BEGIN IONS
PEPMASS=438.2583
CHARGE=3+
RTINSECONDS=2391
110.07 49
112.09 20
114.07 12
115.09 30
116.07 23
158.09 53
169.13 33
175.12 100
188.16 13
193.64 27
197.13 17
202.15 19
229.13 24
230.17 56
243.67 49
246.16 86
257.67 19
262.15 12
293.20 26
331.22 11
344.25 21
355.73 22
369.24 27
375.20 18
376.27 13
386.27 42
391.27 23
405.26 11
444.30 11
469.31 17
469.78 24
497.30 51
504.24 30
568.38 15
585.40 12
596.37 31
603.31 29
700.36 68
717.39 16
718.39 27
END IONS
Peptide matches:
- (tmt)-RQVPVEEAR (90%)
Modified residues: a TMT 6/10/11-plex tag on the N-terminus
Chemical formula: C53[13C]4H98N17[15N]O17
Precursor mass error: +5.2 ppm
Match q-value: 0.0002
Precursor neutral mass: 1311.753 Da
Residues the ladder does not order: none
Identified fragments:
- y1, 175.12
- y2, 246.16
- y3, 375.20
- y4, 504.24
- y5, 603.31
- y6, 700.36
- b1, 386.27
- b1(2+), 193.64
- b2(2+), 257.67
- b4(2+), 355.73
- b5(2+), 405.26
- b6(2+), 469.78
- y1-NH3, 158.09
- y2-NH3, 229.13
- b2-NH3, 497.30
- b3-NH3, 596.37
- a3, 585.40
- internal-VP-CO, 169.13
- internal-VP, 197.13
- immonium R-NH3, 112.09
- tag ion, 230.17

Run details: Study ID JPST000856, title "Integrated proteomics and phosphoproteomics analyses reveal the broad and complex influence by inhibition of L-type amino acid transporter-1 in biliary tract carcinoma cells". Source species: Homo sapiens. Conditions of this sample: strain: KKU-213; material: biliary tract cancer cells; extract: whole proteome. The peptides come from proteins digested with trypsin. Data were collected on Q Exactive.